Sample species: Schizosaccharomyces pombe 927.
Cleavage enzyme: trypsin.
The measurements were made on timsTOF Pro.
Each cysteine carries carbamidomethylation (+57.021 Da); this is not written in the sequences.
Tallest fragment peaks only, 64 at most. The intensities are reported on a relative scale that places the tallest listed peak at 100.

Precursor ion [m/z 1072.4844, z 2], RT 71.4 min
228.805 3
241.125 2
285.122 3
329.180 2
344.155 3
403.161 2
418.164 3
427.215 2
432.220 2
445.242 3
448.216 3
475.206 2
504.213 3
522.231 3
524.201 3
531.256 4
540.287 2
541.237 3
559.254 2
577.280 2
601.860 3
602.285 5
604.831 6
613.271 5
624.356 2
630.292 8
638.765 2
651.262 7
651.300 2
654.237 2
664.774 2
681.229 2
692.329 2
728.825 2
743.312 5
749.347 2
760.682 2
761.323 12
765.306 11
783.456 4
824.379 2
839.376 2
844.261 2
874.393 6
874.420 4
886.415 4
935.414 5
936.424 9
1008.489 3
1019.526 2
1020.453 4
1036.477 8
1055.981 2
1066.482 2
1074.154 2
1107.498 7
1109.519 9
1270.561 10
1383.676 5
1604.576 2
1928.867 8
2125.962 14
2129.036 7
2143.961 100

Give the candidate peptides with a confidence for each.
SQGASQAMLYATGLNEEDMK (confidence 0.99)

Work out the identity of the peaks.
b4 = 344.155, y4-18 = 504.213, y4 = 522.231, b6-18 = 541.237, b6 = 559.254, a7 = 602.285, b7 = 630.292, y5 = 651.262, y12(2+) = 692.329, b8-18 = 743.312, y13-17(2+) = 749.347, b8 = 761.323, y6 = 765.306, b9 = 874.420, y8 = 935.414, y17(2+) = 936.424, b10-17 = 1020.453, y9 = 1036.477, y10 = 1107.498, y11 = 1270.561, y18 = 1928.867, parent = 2143.961

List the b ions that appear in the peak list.
b4, b6, b7, b8 and b9.